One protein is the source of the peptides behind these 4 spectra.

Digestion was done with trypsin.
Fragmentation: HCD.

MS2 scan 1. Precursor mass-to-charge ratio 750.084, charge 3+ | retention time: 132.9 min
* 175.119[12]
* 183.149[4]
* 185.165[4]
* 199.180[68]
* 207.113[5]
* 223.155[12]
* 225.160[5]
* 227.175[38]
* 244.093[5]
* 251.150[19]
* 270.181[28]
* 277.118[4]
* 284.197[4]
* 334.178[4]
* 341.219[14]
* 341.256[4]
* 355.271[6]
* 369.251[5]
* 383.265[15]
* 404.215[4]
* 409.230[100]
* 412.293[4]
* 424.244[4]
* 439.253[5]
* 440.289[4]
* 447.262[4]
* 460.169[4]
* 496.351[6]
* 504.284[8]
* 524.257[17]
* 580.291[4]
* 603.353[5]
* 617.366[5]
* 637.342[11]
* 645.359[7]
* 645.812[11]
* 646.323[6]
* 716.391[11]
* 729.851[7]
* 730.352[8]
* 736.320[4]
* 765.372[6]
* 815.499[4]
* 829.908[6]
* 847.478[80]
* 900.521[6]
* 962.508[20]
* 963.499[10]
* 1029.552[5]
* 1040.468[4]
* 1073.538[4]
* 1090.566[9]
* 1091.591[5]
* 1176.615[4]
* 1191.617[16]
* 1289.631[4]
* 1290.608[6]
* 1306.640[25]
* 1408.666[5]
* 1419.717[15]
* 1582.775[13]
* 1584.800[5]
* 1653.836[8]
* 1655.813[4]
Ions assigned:
  175.119 y(1)
  409.230 y(3)
  524.257 y(4)
  637.342 y(5)
  847.478 y(7)
  424.244 y(7)^2
  962.508 y(8)
  1090.566 y(9)
  1191.617 y(10)
  1306.640 y(11)
  1419.717 y(12)
  1582.775 y(13)
  1653.836 y(14)
  227.175 b(2)
  383.265 b(4)
  496.351 b(5)
  1073.538 y(9)-NH3
  199.180 a(2)
  355.271 a(4)
  244.093 int. QD
  270.181 int. IVG
  284.197 int. LVA
  334.178 int. VAY
  341.219 int. GLVA
  369.251 int. VGLV
  439.253 int. DPLL
  447.262 int. LVAY
  460.169 int. DTQD
Hits:
#1 IIVGLVAYLDTQDPLLDPHR, probability 99%
Probable second peptide in the scan: HLPLDFHPMAMPAAQYFEAIALQDAAK (4+), giving b(2) 251.150, y(4) 404.215, y(6) 645.359, y(7) 716.391, y(9) 900.521, y(10) 1029.552, b(11) 1290.608

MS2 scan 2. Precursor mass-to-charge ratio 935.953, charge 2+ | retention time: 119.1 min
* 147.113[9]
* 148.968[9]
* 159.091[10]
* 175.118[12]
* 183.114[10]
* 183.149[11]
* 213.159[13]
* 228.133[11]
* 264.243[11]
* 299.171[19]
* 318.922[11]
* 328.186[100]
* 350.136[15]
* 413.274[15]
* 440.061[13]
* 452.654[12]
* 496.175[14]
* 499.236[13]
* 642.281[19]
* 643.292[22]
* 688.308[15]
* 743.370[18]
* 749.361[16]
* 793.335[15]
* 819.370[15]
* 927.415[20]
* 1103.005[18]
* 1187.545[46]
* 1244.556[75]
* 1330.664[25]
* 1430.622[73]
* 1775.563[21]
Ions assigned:
  147.113 y(1)
  642.281 y(5)
  927.415 y(8)
  1187.545 y(10)
  1244.556 y(11)
  1430.622 y(12)
  213.159 b(2)
  328.186 b(3)
  496.175 int. HEDN
  159.091 imm. W
Hits:
#1 VLDIWGPYGLDHEDNK, probability 99%

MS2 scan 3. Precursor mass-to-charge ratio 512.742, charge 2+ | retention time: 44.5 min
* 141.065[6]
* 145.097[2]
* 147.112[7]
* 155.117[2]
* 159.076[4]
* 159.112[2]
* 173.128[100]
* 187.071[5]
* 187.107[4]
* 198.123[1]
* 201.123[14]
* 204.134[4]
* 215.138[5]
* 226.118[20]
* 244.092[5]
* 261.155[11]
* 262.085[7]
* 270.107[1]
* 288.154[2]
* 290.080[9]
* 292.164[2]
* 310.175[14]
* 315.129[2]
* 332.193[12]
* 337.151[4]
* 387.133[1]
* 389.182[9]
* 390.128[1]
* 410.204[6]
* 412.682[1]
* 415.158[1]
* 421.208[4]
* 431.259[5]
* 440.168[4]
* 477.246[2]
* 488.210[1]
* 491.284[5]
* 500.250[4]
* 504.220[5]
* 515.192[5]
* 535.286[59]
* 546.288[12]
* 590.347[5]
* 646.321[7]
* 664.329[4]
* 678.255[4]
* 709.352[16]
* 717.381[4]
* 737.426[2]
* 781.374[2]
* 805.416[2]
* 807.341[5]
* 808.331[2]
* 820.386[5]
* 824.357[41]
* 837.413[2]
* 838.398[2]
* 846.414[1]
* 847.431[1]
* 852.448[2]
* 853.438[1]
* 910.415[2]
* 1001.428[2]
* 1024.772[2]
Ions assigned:
  147.112 y(1)
  310.175 y(2)
  535.286 y(4)
  664.329 y(5)
  824.357 y(6)
  412.682 y(6)^2
  201.123 b(2)
  292.164 y(2)-H2O
  421.208 y(3)-NH3
  646.321 y(5)-H2O
  173.128 a(2)
  198.123 int. PQ-CO
  226.118 int. PQ
  262.085 int. C(cam)E-CO
  290.080 int. C(cam)E
  387.133 int. C(cam)EP
  389.182 int. PQY
  515.192 int. C(cam)EPQ
Hits:
#1 TVC(cam)EPQYK, probability 99%

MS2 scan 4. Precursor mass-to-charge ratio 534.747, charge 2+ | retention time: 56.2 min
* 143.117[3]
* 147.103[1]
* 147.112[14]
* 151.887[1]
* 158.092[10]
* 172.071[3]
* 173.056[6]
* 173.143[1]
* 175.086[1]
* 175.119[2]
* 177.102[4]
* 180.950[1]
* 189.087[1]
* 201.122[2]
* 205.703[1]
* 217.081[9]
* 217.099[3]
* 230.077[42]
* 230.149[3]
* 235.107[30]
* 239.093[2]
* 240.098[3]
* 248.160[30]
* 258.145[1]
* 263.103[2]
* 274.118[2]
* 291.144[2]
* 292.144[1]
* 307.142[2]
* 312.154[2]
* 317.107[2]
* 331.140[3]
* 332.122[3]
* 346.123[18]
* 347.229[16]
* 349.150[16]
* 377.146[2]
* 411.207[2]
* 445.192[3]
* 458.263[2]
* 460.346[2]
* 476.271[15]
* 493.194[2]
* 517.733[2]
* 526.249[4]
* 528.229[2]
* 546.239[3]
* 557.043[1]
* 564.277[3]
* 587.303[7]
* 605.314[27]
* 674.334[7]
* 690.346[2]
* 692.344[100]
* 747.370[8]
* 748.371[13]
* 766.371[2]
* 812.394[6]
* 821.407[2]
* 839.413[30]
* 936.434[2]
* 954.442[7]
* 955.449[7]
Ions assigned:
  147.112 y(1)
  248.160 y(2)
  347.229 y(3)
  476.271 y(4)
  605.314 y(5)
  692.344 y(6)
  839.413 y(7)
  954.442 y(8)
  230.077 b(3)
  377.146 b(4)
  230.149 y(2)-H2O
  458.263 y(4)-H2O
  587.303 y(5)-H2O
  674.334 y(6)-H2O
  821.407 y(7)-H2O
  411.207 y(7)-H2O^2
  936.434 y(8)-H2O
  349.150 a(4)
  173.056 int. GD
  189.087 int. SE-CO
  201.122 int. VT
  217.081 int. SE
  217.099 int. FS-H2O
  235.107 int. FS
  263.103 int. DF
  346.123 int. SEE
  445.192 int. SEEV
  493.194 int. FSEE
  955.449 y(8)+i
Hits:
#1 GGDFSEEVTK, probability 99%

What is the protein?
Electron transfer flavoprotein-ubiquinone oxidoreductase (B9G79_13825, A0A1Z3NAT1, Bdellovibrio bacteriovorus).

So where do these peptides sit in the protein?
IIVGLVAYLDTQDPLLDPHR (276-295), GGDFSEEVTK (378-387), VLDIWGPYGLDHEDNK (451-466), TVCEPQYK (507-514).

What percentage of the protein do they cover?
54/578 residues (9%).